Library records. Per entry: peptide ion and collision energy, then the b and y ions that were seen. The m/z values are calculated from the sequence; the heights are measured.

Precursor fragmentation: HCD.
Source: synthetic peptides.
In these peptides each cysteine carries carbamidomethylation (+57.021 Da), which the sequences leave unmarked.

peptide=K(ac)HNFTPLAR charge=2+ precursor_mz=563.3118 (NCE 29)
    175.119 / 10.0 [y1]
    246.156 / 1.0 [y2]
    308.172 / 77.0 [b2]
    422.215 / 13.0 [b3]
    456.293 / 21.0 [y4]
    478.259 / 60.0 [y8²⁺]
    557.341 / 16.0 [y5]
    569.283 / 6.0 [b4]
    670.331 / 7.0 [b5]
    704.409 / 28.0 [y6]
    818.452 / 100.0 [y7]
    880.468 / 3.0 [b7]
    951.505 / 1.0 [b8]
    955.511 / 7.0 [y8]

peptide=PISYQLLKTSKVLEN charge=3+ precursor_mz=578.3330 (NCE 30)
    133.061 / 39.0 [y1]
    211.144 / 18.0 [b2]
    262.103 / 11.0 [y2]
    298.176 / 3.0 [b3]
    375.187 / 8.0 [y3]
    459.766 / 7.0 [y8²⁺]
    474.256 / 5.0 [y4]
    589.298 / 21.0 [b5]
    602.351 / 4.0 [y5]
    630.372 / 5.0 [b11²⁺]
    636.880 / 9.0 [y11²⁺]
    679.906 / 18.0 [b12²⁺]
    689.383 / 12.0 [y6]
    702.382 / 21.0 [b6]
    718.411 / 15.0 [y12²⁺]
    761.927 / 100.0 [y13²⁺]
    790.430 / 24.0 [y7]
    800.969 / 4.0 [b14²⁺]
    815.466 / 7.0 [b7]
    818.469 / 6.0 [y14²⁺]
    918.525 / 17.0 [y8]
    1031.609 / 7.0 [y9]
    1144.694 / 4.0 [y10]

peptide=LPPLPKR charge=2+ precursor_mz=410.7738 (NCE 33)
    175.119 / 12.0 [y1]
    211.144 / 10.0 [b2]
    305.705 / 10.0 [y5²⁺]
    308.197 / 2.0 [b3]
    354.232 / 43.0 [y6²⁺]
    400.267 / 16.0 [y3]
    513.351 / 5.0 [y4]
    610.404 / 100.0 [y5]
    707.456 / 6.0 [y6]

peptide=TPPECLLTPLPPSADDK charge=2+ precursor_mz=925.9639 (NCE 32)
    147.113 / 5.0 [y1]
    199.108 / 13.0 [b2]
    262.140 / 9.0 [y2]
    377.167 / 3.0 [y3]
    535.236 / 3.0 [y5]
    632.289 / 10.0 [y6]
    729.341 / 100.0 [y7]
    811.402 / 12.0 [b7]
    826.914 / 3.0 [y15²⁺]
    842.425 / 2.0 [y8]
    875.440 / 24.0 [y16²⁺]
    912.450 / 2.0 [b8]
    939.478 / 26.0 [y9]
    1040.526 / 16.0 [y10]
    1122.586 / 2.0 [b10]
    1153.610 / 7.0 [y11]
    1652.820 / 11.0 [y15]

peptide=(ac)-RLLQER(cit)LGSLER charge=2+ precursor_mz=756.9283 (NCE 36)
    175.119 / 100.0 [y1]
    199.119 / 32.0 [b1]
    304.162 / 3.0 [y2]
    417.246 / 4.0 [y3]
    425.287 / 4.0 [b3]
    504.278 / 6.0 [y4]
    553.346 / 6.0 [b4]
    561.299 / 41.0 [y5]
    674.383 / 38.0 [y6]
    682.388 / 26.0 [b5]
    831.468 / 6.0 [y7]
    839.473 / 6.0 [b6]
    960.511 / 11.0 [y8]
    1088.569 / 12.0 [y9]
    1096.611 / 10.0 [b9]
    1338.738 / 13.0 [b11]

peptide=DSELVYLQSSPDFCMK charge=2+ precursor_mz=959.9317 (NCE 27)
    147.113 / 9.0 [y1]
    203.066 / 8.0 [b2]
    278.153 / 9.0 [y2]
    332.109 / 50.0 [b3]
    438.184 / 14.0 [y3]
    445.193 / 76.0 [b4]
    544.261 / 46.0 [b5]
    585.252 / 13.0 [y4]
    707.325 / 23.0 [b6]
    797.332 / 36.0 [y6]
    820.409 / 15.0 [b7]
    884.364 / 38.0 [y7]
    971.396 / 56.0 [y8]
    1099.455 / 43.0 [y9]
    1212.539 / 51.0 [y10]
    1375.602 / 100.0 [y11]
    1474.671 / 22.0 [y12]

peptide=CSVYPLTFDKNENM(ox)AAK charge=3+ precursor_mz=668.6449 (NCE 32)
    147.113 / 23.0 [y1]
    218.150 / 14.0 [y2]
    248.070 / 49.0 [b2]
    289.187 / 7.0 [y3]
    347.138 / 48.0 [b3]
    436.222 / 3.0 [y4]
    461.227 / 5.0 [y8²⁺]
    510.202 / 5.0 [b4]
    518.740 / 3.0 [y9²⁺]
    550.265 / 9.0 [y5]
    592.274 / 3.0 [y10²⁺]
    642.798 / 28.0 [y11²⁺]
    663.313 / 4.0 [b11²⁺]
    679.308 / 6.0 [y6]
    699.340 / 7.0 [y12²⁺]
    747.867 / 100.0 [y13²⁺]
    793.351 / 14.0 [y7]
    821.386 / 8.0 [b7]
    829.398 / 43.0 [y14²⁺]
    878.932 / 8.0 [y15²⁺]
    921.446 / 16.0 [y8]
    922.448 / 14.0 [y16²⁺]
    1036.473 / 10.0 [y9]
    1183.541 / 13.0 [y10]
    1284.589 / 13.0 [y11]
    1397.673 / 5.0 [y12]
    1494.726 / 3.0 [y13]